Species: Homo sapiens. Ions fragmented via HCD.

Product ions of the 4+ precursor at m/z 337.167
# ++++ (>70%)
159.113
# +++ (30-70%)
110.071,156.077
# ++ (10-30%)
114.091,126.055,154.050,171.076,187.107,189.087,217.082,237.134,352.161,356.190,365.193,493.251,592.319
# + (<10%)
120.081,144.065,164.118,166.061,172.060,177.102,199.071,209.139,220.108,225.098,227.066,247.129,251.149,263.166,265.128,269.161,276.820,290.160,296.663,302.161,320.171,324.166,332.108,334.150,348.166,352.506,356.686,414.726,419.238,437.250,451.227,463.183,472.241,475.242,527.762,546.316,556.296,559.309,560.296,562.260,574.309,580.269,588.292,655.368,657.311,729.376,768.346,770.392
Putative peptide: SVSEDVHVHSLH, probability 99%
Elemental formula: C57H88N18O20; Monoisotopic mass: 1344.6422 Da; Matched intensity: 75%; Backbone bonds with an ion: 9 of 11; Protein: Acyl-coenzyme A thioesterase 8 (ACOT8, O14734)
Peak identities: {"156.077": "y1", "269.161": "y2", "356.190": "y3", "493.251": "y4", "247.129": "y4^2", "592.319": "y5", "296.663": "y5^2", "729.376": "y6", "365.193": "y6^2", "414.726": "y7^2", "276.820": "y7^3", "472.241": "y8^2", "187.107": "b2", "251.149": "y2-H2O", "475.242": "y4-H2O", "574.309": "y5-H2O", "527.762": "y9-H2O^2", "159.113": "a2", "189.087": "internal SE-CO", "199.071": "internal SE-H2O", "209.139": "internal VH-CO", "217.082": "internal SE", "225.098": "internal HS", "237.134": "internal VH", "324.166": "internal VHS", "332.108": "internal SED", "352.161": "internal DVH", "437.250": "internal VHSL", "451.227": "internal DVHV", "110.071": "imm. H"}